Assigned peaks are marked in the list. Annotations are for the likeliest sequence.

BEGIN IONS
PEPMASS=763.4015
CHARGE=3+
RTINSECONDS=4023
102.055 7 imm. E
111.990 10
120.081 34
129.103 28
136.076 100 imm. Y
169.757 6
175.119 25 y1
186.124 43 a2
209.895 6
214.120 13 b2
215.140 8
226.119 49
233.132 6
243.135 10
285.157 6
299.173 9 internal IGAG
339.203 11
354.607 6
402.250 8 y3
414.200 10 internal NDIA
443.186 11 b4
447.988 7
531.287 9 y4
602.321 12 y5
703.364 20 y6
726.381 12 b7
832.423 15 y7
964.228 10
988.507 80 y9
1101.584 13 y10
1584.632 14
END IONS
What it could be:
1. NVNDIAVIGAGYIGVETAENLR (99%)
Formula: C99H162N28O34 | Calculated mass: 2287.1808 Da | Intensity explained: 65% | Protein: Coenzyme A disulfide reductase (TPE_2679, S6A585) | Protein positions: 152-173 | Peptide ends: one end was not made by the enzyme

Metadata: Experimental condition: organism: Treponema pedis; material: cell pellet. Proteins were proteolysed with trypsin. Instrument | Q Exactive.